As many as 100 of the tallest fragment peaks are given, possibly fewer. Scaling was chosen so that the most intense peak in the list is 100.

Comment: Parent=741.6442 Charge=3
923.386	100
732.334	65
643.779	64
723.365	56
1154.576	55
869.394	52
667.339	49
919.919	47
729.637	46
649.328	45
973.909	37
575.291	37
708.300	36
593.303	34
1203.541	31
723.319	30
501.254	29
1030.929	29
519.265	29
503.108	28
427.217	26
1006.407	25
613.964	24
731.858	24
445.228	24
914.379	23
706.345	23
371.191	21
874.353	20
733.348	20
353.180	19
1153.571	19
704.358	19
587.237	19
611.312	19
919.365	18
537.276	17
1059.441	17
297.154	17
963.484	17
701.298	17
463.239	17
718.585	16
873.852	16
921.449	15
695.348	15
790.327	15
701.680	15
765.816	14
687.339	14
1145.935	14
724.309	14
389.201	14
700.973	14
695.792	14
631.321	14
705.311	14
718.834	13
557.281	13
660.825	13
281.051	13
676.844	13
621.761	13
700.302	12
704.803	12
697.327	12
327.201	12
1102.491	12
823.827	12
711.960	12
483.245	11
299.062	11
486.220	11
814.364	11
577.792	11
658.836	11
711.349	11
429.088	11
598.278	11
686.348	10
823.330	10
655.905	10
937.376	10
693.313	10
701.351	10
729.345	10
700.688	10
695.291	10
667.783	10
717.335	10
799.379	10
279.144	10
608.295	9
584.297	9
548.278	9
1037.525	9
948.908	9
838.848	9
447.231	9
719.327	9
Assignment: RSGPSDEGEEEIEDDTVTNGS, probability 0.99
Formula: C86H135N25O44; Monoisotopic mass: 2221.9095 Da; Matched intensity: 22%; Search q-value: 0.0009; Protein: U2 small nuclear ribonucleoprotein A' (Snrpa1, P57784); Protein positions: 235-255; Order taken from the database: R1-E11
Fragment matches:
* 937.376 = y9
* 587.237 = b11^2
* 643.779 = b12^2
* 708.300 = b13^2
* 765.816 = b14^2
* 823.330 = b15^2
* 873.852 = b16^2
* 923.386 = b17^2
* 973.909 = b18^2
* 1030.929 = b19^2
* 1059.441 = b20^2
* 790.327 = y8-18
* 919.365 = y9-18
* 914.379 = b17-18^2
* 823.827 = b15^2+i
* 874.353 = b16^2+i

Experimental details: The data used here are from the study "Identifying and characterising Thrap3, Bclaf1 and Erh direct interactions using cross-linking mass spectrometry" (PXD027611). The sample material stems from Mus musculus. The enzyme used for digestion was trypsin. Fragmentation by CID; spectra measured on Orbitrap Fusion Lumos.